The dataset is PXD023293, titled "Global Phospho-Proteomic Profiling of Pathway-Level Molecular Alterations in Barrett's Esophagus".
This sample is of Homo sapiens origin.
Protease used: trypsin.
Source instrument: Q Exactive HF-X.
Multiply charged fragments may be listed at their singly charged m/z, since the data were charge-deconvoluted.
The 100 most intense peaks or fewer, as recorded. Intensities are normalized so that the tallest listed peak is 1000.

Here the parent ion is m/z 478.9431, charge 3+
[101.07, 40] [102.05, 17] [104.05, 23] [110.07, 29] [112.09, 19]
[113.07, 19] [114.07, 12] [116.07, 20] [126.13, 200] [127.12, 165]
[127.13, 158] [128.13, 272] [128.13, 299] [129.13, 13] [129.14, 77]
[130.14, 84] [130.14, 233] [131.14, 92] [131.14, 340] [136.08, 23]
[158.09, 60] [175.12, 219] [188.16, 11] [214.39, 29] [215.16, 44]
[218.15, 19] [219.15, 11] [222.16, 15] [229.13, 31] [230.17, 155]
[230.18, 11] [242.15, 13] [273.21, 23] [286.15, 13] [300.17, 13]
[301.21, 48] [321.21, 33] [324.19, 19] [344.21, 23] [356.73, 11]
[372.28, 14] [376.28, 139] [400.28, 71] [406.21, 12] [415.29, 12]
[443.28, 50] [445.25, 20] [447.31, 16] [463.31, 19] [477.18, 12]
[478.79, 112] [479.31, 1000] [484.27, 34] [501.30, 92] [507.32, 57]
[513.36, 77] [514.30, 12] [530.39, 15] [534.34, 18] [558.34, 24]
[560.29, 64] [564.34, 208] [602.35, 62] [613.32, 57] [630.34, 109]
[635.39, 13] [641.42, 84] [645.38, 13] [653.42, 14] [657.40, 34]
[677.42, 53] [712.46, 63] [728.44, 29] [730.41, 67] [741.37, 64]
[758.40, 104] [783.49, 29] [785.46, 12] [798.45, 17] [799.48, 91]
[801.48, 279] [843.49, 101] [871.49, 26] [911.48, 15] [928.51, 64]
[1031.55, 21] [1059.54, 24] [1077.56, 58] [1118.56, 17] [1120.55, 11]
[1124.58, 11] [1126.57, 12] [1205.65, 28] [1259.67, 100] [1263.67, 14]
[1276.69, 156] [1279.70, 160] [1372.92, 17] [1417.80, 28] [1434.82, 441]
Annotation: 376.28 y1, 507.32 y2, 564.34 y3, 677.42 y4, 501.30 b2, 630.34 b3, 758.40 b4, 871.49 b5, 928.51 b6, 1059.54 b7, 484.27 b2-NH3, 242.15 b2-H2O^2, 613.32 b3-NH3, 741.37 b4-NH3, 911.48 b6-NH3, 602.35 a3, 730.41 a4, 843.49 a5, 1031.55 a7, 1434.82 precursor, 101.07 imm. Q, 102.05 imm. E, 104.05 imm. M, 112.09 imm. R-NH3, 230.17 intact tag, 126.13 reporter, 127.12 reporter, 127.13 reporter, 128.13 reporter, 128.13 reporter, 129.13 reporter, 129.14 reporter, 130.14 reporter, 130.14 reporter, 131.14 reporter, 131.14 reporter
Hits:
1. (+229.16)-RDEQLGMK(+229.16) (prob. 0.99)
Modified residues: a TMT 6/10/11-plex tag on the N-terminus and a TMT 6/10/11-plex tag on K8
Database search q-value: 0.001
Observed mass: 1433.807 Da